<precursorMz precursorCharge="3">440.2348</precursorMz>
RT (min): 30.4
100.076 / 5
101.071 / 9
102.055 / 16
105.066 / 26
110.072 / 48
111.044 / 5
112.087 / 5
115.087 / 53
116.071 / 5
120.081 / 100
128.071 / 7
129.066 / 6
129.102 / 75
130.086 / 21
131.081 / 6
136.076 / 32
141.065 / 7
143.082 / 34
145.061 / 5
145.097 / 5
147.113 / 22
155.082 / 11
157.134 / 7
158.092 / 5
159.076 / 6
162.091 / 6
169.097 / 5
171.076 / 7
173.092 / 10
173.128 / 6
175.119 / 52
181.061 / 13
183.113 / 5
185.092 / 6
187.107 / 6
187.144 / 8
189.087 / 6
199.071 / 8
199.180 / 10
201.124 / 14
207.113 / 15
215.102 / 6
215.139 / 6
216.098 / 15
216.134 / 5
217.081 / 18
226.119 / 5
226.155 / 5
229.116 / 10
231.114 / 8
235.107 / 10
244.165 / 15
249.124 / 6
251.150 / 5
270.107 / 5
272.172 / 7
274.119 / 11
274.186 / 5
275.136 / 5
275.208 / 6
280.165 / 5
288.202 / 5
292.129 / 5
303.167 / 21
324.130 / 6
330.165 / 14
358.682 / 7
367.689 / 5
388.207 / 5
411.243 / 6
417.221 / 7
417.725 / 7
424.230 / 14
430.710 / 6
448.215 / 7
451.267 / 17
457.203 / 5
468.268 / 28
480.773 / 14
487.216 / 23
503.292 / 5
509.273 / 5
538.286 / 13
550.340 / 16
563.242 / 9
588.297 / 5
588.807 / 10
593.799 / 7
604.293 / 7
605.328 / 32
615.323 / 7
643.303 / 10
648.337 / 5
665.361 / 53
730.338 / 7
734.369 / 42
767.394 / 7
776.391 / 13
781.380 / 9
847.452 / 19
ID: AATDLIEHGHVR
Confidence: firm, 99%
Theoretical neutral mass: 1317.6789 Da; Explained intensity: 35%; Source protein: U3 small nucleolar ribonucleoprotein protein IMP3 (mRpS4, Q7JZ53); Taxon: Drosophila melanogaster
Assigned peaks:
y1 175.119
y2 274.186
y3 411.243
y4 468.268
y5 605.328
y5²⁺ 303.167
y6 734.369
y6²⁺ 367.689
y7 847.452
y7²⁺ 424.230
y8²⁺ 480.773
y9²⁺ 538.286
y10²⁺ 588.807
b2 143.082
y1-NH3 158.092
y5-NH3 588.297
y6-H2O²⁺ 358.682
y11-H2O²⁺ 615.323
b3-H2O 226.119
a2 115.087
a3 216.134
internal EHG 324.130
internal TDL 330.165
imm. E 102.055
imm. H 110.072
imm. R-NH3 112.087

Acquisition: Sample source (organism): Drosophila melanogaster. Proteins were proteolysed with trypsin. Fragment spectra were generated by HCD and measured on Q Exactive.